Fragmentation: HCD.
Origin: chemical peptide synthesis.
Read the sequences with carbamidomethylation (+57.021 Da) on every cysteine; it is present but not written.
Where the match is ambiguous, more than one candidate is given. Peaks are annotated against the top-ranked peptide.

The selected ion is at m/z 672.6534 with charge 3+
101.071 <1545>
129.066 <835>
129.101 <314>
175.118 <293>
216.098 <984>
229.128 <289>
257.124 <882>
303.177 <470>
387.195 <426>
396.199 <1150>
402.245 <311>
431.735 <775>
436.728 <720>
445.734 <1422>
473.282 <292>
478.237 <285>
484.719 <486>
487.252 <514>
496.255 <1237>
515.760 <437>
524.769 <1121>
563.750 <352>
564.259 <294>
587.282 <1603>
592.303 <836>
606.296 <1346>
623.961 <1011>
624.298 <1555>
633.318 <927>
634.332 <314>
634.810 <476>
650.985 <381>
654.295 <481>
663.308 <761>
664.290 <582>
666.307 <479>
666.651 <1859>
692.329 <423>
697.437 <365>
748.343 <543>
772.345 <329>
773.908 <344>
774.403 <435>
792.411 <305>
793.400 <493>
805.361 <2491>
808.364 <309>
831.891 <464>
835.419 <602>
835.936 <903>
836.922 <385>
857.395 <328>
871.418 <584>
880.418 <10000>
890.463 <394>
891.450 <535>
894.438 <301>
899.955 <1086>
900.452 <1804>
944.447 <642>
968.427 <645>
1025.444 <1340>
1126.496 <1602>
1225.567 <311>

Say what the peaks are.
175.118 = y(1), 303.177 = y(3), 402.245 = y(4), 473.282 = y(5), 633.318 = y(6), 748.343 = y(7), 805.361 = y(8), 968.427 = y(9), 484.719 = y(9)^2, 1025.444 = y(10), 1126.496 = y(11), 563.750 = y(11)^2, 1225.567 = y(12), 831.891 = y(16)^2, 880.418 = y(17)^2, 587.282 = y(17)^3, 944.447 = y(18)^2, 129.066 = b(2), 257.124 = b(3), 396.199 = b(8)^2, 890.463 = b(9), 445.734 = b(9)^2, 496.255 = b(10)^2, 524.769 = b(11)^2, 606.296 = b(12)^2, 634.810 = b(13)^2, 692.329 = b(14)^2, 772.345 = b(15)^2, 857.395 = b(17)^2, 871.418 = y(17)-18^2, 387.195 = b(8)-18^2, 436.728 = b(9)-18^2, 487.252 = b(10)-18^2, 515.760 = b(11)-18^2, 101.071 = a(2), 229.128 = a(3), 666.651 = precursor-18^3

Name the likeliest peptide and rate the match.
GAQPGRHSVTGYGDCAVGAR, 0.99